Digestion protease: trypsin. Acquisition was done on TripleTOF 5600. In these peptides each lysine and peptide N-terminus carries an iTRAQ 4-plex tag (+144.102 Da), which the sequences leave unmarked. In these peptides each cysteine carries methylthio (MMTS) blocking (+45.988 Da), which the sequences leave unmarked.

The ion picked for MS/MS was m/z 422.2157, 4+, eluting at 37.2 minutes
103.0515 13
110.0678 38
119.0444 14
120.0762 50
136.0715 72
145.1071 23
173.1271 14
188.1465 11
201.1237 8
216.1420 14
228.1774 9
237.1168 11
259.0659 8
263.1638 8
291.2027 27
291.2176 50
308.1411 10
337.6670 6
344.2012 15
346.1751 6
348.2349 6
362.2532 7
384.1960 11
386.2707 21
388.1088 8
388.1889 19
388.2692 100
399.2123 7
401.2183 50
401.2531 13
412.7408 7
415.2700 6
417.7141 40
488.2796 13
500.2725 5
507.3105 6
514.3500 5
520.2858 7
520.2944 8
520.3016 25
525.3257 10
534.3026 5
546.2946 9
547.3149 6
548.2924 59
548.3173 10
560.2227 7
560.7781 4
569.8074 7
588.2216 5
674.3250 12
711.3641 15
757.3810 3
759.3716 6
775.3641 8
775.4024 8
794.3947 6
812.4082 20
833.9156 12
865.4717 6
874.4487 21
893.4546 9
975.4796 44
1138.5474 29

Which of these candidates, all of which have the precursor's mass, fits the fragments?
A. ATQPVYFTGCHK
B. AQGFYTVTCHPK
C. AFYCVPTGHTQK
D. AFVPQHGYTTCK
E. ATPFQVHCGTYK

B
Counting the matched b and y ions gives 1 for A, 15 for B, 1 for C, 1 for D and 1 for E.

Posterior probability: 0.99
Peak labels:
291.2176: y_1
388.2692: y_2
525.3257: y_3
263.1638: y_3++
674.3250: y_4
337.6670: y_4++
775.3641: y_5
388.1889: y_5++
874.4487: y_6
975.4796: y_7
1138.5474: y_8
344.2012: b_2
548.2924: b_4
711.3641: b_5
812.4082: b_6
560.7781: y_8-H2O++
384.1960: b_3-NH3
794.3947: b_6-H2O
893.4546: b_7-H2O
520.3016: a_4
417.7141: precursor-H2O++++
173.1271: internal-TV-CO
201.1237: internal-TV
388.1088: internal-TCH